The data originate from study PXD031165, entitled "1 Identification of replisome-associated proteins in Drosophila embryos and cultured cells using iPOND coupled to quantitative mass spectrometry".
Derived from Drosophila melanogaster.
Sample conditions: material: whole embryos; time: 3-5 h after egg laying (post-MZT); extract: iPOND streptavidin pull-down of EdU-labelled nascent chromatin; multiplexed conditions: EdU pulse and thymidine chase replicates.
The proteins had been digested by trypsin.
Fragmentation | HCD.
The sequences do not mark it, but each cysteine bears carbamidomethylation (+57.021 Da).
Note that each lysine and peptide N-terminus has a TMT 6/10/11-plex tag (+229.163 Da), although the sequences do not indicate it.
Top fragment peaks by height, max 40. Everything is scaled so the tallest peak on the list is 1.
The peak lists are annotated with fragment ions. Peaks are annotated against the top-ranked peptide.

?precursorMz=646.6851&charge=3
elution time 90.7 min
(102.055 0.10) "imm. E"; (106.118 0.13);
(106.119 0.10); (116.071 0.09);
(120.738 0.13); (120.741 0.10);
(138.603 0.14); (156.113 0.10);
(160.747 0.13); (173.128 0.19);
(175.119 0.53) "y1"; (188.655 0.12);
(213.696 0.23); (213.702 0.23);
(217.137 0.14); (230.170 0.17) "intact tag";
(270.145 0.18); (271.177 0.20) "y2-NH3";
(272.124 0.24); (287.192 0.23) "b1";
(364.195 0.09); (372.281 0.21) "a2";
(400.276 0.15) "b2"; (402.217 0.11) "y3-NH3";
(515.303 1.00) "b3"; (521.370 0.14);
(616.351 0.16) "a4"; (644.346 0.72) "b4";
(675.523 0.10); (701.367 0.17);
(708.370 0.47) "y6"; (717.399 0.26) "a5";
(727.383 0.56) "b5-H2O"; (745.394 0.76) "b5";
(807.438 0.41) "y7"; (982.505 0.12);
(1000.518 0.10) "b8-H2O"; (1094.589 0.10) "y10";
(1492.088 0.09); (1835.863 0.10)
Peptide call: GIDETVSSIVSTTMIR (very high, 99%)
Modifications: only the fixed ones | Formula: C79[13C]4H145N20[15N]O29S | Mass error: -0.4 ppm | Matched intensity: 67% | Bonds covered: 9 of 15